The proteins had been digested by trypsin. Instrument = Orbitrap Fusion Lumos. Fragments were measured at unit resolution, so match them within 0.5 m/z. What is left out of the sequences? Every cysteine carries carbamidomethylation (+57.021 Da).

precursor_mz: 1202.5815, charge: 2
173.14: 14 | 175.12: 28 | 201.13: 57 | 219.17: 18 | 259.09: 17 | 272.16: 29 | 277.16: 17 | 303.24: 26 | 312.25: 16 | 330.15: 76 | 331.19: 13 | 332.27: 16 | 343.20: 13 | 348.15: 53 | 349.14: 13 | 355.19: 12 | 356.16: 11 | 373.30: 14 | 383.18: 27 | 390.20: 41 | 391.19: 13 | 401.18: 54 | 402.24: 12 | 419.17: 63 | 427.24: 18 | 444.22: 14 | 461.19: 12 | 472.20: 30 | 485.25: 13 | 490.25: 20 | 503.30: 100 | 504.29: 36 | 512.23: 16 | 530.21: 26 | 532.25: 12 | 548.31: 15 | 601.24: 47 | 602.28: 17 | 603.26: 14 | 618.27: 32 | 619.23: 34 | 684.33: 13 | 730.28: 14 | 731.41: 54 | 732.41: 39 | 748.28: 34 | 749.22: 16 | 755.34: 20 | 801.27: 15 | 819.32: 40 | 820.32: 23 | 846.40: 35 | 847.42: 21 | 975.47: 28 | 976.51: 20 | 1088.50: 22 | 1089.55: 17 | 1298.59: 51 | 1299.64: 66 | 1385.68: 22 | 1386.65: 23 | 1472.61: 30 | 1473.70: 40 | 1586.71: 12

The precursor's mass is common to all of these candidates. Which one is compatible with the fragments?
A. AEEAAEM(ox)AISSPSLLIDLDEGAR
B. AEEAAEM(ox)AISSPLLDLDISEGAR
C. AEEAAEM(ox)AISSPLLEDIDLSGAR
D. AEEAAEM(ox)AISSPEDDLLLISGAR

C, sequence AEEAAEM(ox)AISSPLLEDIDLSGAR. Matched b and y ion counts: 12 for A, 14 for B, 19 for C and 14 for D.

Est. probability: 99%
Marked peaks: 175.12 y1 | 303.24 y3 | 390.20 y4 | 503.30 y5 | 618.27 y6 | 731.41 y7 | 846.40 y8 | 975.47 y9 | 1385.68 y13 | 1472.61 y14 | 201.13 b2 | 330.15 b3 | 401.18 b4 | 472.20 b5 | 601.24 b6 | 748.28 b7 | 819.32 b8 | 485.25 y5-H2O | 684.33 y13-H2O++ | 312.25 b3-H2O | 383.18 b4-H2O | 730.28 b7-H2O | 801.27 b8-H2O | 173.14 a2 | 444.22 a5 | 1088.50 y10 or b11-H2O | 1298.59 y12 or b13-H2O | 391.19 y4 M+1 | 402.24 b4 M+1 | 504.29 y5 M+1 | 602.28 b6 M+1 | 749.22 b7 M+1 | 820.32 b8 M+1 | 847.42 y8 M+1 | 976.51 y9 M+1 | 1386.65 y13 M+1